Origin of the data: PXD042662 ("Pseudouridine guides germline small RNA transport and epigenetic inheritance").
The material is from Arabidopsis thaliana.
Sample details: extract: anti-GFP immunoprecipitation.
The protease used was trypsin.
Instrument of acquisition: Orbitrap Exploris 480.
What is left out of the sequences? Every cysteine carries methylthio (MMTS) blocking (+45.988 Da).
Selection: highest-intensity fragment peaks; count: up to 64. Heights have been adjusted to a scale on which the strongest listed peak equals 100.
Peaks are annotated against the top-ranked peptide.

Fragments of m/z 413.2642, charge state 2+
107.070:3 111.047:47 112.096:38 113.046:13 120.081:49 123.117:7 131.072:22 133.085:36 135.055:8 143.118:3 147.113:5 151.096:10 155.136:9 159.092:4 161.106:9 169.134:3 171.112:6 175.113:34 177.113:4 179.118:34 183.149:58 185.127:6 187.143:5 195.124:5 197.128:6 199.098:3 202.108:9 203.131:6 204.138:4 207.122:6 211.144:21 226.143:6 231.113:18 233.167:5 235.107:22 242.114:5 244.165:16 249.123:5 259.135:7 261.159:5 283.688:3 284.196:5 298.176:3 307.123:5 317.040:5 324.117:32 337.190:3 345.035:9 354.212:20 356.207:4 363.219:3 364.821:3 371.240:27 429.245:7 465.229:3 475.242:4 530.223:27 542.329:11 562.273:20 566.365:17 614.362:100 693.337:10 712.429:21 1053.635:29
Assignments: 147.113 (y1), 244.165 (y2), 429.245 (y4), 542.329 (y5), 712.429 (y7), 171.112 (b2), 284.196 (b3), 354.212 (y3-H2O), 143.118 (a2)
Top candidate: LGLLGQPK (probable, 90%)
Molecular formula: C38H68N10O10 | Calculated mass: 824.5120 Da | Explained intensity: 10% | Cleavages seen: 6 of 7 | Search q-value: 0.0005 | Species: Arabidopsis thaliana | Measured neutral mass: 824.514 Da